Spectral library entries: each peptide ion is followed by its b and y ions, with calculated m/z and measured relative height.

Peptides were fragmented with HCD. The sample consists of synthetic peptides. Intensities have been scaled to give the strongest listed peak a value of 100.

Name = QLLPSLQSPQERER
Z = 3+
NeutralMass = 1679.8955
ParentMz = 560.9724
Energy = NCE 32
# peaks
901.449 = 1 = y7+ | 776.926 = 3 = y13++ | 720.384 = 32 = y12++ | 663.842 = 100 = y11++ |
615.315 = 17 = y10++ | 571.799 = 8 = y9++ | 515.257 = 4 = y8++ | 460.263 = 1 = y3+ |
451.228 = 3 = y7++ | 355.234 = 5 = b3+ | 242.150 = 7 = b2+ | 175.119 = 3 = y1+
$$$$

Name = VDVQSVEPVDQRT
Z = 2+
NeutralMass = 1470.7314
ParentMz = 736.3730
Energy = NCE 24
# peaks
1158.575 = 10 = y10+ | 1030.516 = 55 = y9+ | 943.484 = 24 = y8+ | 844.416 = 70 = y7+ |
757.373 = 14 = b7+ | 715.373 = 100 = y6+ | 676.844 = 2 = b12++ | 629.325 = 13 = y11++ |
628.330 = 12 = b6+ | 618.321 = 9 = y5+ | 579.791 = 13 = y10++ | 529.262 = 15 = b5+ |
519.252 = 13 = y4+ | 442.230 = 16 = b4+ | 404.225 = 23 = y3+ | 358.190 = 2 = y6++ |
314.171 = 18 = b3+ | 276.167 = 4 = y2+ | 215.103 = 16 = b2+
$$$$

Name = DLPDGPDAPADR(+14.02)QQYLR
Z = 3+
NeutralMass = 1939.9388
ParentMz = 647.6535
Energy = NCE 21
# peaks
856.921 = 100 = y15++ | 808.395 = 18 = y14++ | 750.881 = 29 = y13++ | 722.371 = 18 = y12++ |
616.331 = 6 = y10++ | 229.118 = 18 = b2+
$$$$

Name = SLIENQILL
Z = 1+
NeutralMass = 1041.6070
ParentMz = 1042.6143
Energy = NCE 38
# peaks
798.436 = 1 = b7+ | 685.352 = 26 = b6+ | 557.293 = 18 = b5+ | 443.250 = 28 = b4+ |
314.207 = 54 = b3+ | 245.186 = 5 = y2+ | 201.123 = 100 = b2+ | 132.102 = 1 = y1+
$$$$

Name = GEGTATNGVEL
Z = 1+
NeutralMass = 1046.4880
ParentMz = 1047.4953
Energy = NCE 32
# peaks
787.358 = 37 = b9+ | 703.362 = 25 = y7+ | 688.290 = 51 = b8+ | 632.325 = 27 = y6+ |
631.268 = 51 = b7+ | 517.225 = 73 = b6+ | 416.178 = 49 = b5+ | 345.140 = 100 = b4+ |
261.145 = 47 = y2+ | 244.093 = 73 = b3+ | 187.071 = 75 = b2+
$$$$

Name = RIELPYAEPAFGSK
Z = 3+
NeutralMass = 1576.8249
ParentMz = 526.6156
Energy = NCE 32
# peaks
972.515 = 11 = b8+ | 969.468 = 7 = y9+ | 843.472 = 30 = b7+ | 806.404 = 24 = y8+ |
772.435 = 50 = b6+ | 735.367 = 13 = y7+ | 609.372 = 3 = b5+ | 606.325 = 79 = y6+ |
533.764 = 3 = y10++ | 512.319 = 100 = b4+ | 509.272 = 13 = y5+ | 438.235 = 21 = y4+ |
399.235 = 20 = b3+ | 305.190 = 15 = b5++ | 303.666 = 22 = y6++ | 291.166 = 13 = y3+ |
234.145 = 3 = y2+ | 147.113 = 3 = y1+
$$$$

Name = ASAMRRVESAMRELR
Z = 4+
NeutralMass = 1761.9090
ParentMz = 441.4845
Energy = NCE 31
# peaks
530.272 = 100 = b10++ | 492.578 = 20 = b13+++ | 449.564 = 20 = b12+++ | 431.732 = 40 = y7++ |
288.203 = 60 = y2+ | 175.119 = 40 = y1+
$$$$

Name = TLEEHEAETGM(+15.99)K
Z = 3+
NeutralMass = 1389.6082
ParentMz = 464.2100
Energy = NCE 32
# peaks
1176.484 = 1 = y10+ | 1097.475 = 3 = b10+ | 1047.441 = 4 = y9+ | 939.405 = 4 = b8+ |
918.399 = 16 = y8+ | 810.363 = 6 = b7+ | 781.340 = 49 = y7+ | 739.326 = 3 = b6+ |
652.297 = 57 = y6+ | 645.288 = 39 = y11++ | 610.283 = 6 = b5+ | 588.745 = 66 = y10++ |
581.260 = 21 = y5+ | 549.241 = 3 = b10++ | 524.224 = 24 = y9++ | 459.703 = 100 = y8++ |
452.217 = 45 = y4+ | 405.685 = 3 = b7++ | 351.170 = 25 = y3+ | 344.182 = 1 = b3+ |
305.645 = 3 = b5++ | 294.148 = 15 = y2+ | 215.139 = 73 = b2+ | 147.113 = 39 = y1+
$$$$

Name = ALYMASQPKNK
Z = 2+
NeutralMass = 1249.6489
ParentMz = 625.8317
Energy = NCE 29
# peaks
1104.551 = 4 = b10+ | 1066.535 = 67 = y9+ | 903.472 = 82 = y8+ | 772.431 = 100 = y7+ |
765.360 = 4 = b7+ | 701.394 = 55 = y6+ | 637.301 = 4 = b6+ | 614.362 = 5 = y5+ |
590.313 = 9 = y10++ | 550.269 = 9 = b5+ | 533.771 = 67 = y9++ | 486.303 = 79 = y4+ |
479.232 = 10 = b4+ | 452.239 = 17 = y8++ | 389.251 = 5 = y3+ | 386.719 = 4 = y7++ |
348.192 = 58 = b3+ | 261.156 = 18 = y2+ | 185.128 = 42 = b2+ | 147.113 = 10 = y1+
$$$$

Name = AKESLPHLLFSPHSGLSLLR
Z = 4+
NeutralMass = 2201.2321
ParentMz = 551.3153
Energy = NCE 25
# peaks
882.516 = 2 = y8+ | 837.478 = 7 = y15++ | 788.952 = 2 = y14++ | 763.410 = 4 = b7+ |
745.457 = 23 = y7+ | 720.422 = 19 = y13++ | 711.072 = 2 = y19+++ | 668.374 = 100 = y18+++ |
663.880 = 24 = y12++ | 660.869 = 4 = b12++ | 658.425 = 10 = y6+ | 625.360 = 20 = y17+++ |
612.343 = 6 = b11++ | 607.338 = 15 = y11++ | 601.403 = 2 = y5+ | 601.325 = 2 = b17+++ |
596.349 = 1 = y16+++ | 572.314 = 3 = b16+++ | 568.827 = 2 = b10++ | 558.654 = 20 = y15+++ |
534.619 = 3 = b15+++ | 533.804 = 25 = y10++ | 529.298 = 6 = b5+ | 526.303 = 2 = y14+++ |
515.612 = 6 = b14+++ | 495.293 = 5 = b9++ | 490.288 = 9 = y9++ | 488.319 = 15 = y4+ |
486.602 = 18 = b13+++ | 441.761 = 2 = y8++ | 438.751 = 13 = b8++ | 401.287 = 2 = y3+ |
382.208 = 16 = b7++ | 373.232 = 1 = y7++ | 329.182 = 4 = b3+ | 288.203 = 1 = y2+ |
200.139 = 16 = b2+ | 175.119 = 3 = y1+
$$$$

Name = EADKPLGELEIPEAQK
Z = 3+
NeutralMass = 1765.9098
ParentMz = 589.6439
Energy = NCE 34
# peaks
1082.536 = 8 = b10+ | 953.494 = 4 = b9+ | 927.515 = 3 = y8+ | 840.410 = 10 = b8+ |
814.430 = 12 = y7+ | 711.367 = 1 = b7+ | 685.388 = 18 = y6+ | 662.361 = 1 = y12++ |
572.304 = 100 = y5+ | 475.251 = 7 = y4+ | 444.209 = 4 = b4+ | 346.208 = 17 = y3+ |
343.198 = 2 = y6++ | 286.656 = 22 = y5++ | 275.171 = 5 = y2+ | 201.087 = 2 = b2+ |
147.113 = 4 = y1+
$$$$

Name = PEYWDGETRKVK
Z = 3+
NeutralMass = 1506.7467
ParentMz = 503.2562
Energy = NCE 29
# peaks
1118.595 = 2 = y9+ | 932.516 = 10 = y8+ | 817.489 = 10 = y7+ | 705.854 = 59 = y11++ |
691.272 = 8 = b5+ | 681.328 = 7 = b11++ | 641.333 = 100 = y10++ | 631.794 = 4 = b10++ |
631.425 = 5 = y5+ | 576.245 = 2 = b4+ | 559.801 = 29 = y9++ | 466.762 = 9 = y8++ |
409.248 = 37 = y7++ | 390.166 = 11 = b3+ | 316.216 = 16 = y5++ | 246.181 = 6 = y2+ |
227.103 = 51 = b2+ | 147.113 = 32 = y1+
$$$$

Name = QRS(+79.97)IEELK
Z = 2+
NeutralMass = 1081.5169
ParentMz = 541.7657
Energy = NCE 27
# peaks
936.419 = 15 = b7+ | 823.335 = 16 = b6+ | 798.365 = 10 = y6+ | 694.292 = 5 = b5+ |
631.366 = 12 = y5+ | 518.282 = 14 = y4+ | 477.736 = 5 = y7++ | 452.165 = 2 = b3+ |
412.171 = 6 = b6++ | 389.239 = 22 = y3+ | 347.650 = 2 = b5++ | 285.167 = 8 = b2+ |
260.197 = 100 = y2+ | 147.113 = 62 = y1+
$$$$

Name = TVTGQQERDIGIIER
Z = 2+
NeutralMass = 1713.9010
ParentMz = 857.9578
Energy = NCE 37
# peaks
1540.797 = 14 = b14+ | 1411.754 = 5 = b13+ | 1298.670 = 17 = b12+ | 1185.586 = 18 = b11+ |
1128.564 = 3 = b10+ | 1015.480 = 52 = b9+ | 900.453 = 10 = b8+ | 815.462 = 24 = y7+ |
807.434 = 6 = y14++ | 757.900 = 10 = y13++ | 707.376 = 8 = y12++ | 700.435 = 86 = y6+ |
678.865 = 1 = y11++ | 614.836 = 2 = y10++ | 593.297 = 3 = b11++ | 587.351 = 30 = y5+ |
550.807 = 6 = y9++ | 530.330 = 6 = y4+ | 487.251 = 2 = b5+ | 486.285 = 21 = y8++ |
417.246 = 18 = y3+ | 304.162 = 15 = y2+ | 302.171 = 8 = b3+ | 201.123 = 36 = b2+ |
175.119 = 100 = y1+
$$$$